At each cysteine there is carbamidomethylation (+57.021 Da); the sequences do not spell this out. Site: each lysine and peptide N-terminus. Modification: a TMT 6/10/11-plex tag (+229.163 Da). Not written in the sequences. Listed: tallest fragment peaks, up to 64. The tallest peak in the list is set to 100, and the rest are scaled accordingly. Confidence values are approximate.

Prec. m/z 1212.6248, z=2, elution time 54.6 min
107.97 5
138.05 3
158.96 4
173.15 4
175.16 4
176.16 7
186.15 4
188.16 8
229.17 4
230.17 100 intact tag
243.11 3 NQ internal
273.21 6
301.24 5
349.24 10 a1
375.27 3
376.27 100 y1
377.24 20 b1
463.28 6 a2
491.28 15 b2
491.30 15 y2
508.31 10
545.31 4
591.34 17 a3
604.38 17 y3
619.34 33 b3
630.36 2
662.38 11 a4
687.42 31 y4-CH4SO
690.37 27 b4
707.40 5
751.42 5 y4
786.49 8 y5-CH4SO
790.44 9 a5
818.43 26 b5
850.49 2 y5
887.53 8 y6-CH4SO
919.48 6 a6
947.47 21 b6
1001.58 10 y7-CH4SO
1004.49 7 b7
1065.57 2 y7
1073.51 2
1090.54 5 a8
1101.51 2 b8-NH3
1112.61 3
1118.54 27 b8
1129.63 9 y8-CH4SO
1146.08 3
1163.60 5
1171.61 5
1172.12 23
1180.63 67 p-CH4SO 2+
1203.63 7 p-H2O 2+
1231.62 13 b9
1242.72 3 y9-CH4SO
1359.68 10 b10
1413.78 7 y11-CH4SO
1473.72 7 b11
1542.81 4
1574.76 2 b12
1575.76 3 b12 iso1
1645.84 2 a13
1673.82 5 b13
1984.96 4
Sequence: FNQAQEGNIQNTVM(ox)LDK [0.99]
Modified residues: oxidation on M14
Monoisotopic mass: 2423.2521 Da
Share of listed intensity explained: 84%
Cleavages seen: 16 of 16
Order not fixed by the main ion series: none

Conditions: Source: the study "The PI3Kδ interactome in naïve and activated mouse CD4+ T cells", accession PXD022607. Derived from Mus musculus. Recorded for this sample: material: CD4+ T cell blasts; extract: streptavidin affinity purification; mixed: p110δ-AviTag vs control pull-down, unstimulated vs TCR-stimulated. Peptides were generated by digestion with trypsin. Spectra were acquired by HCD fragmentation; the instrument was Q Exactive Plus.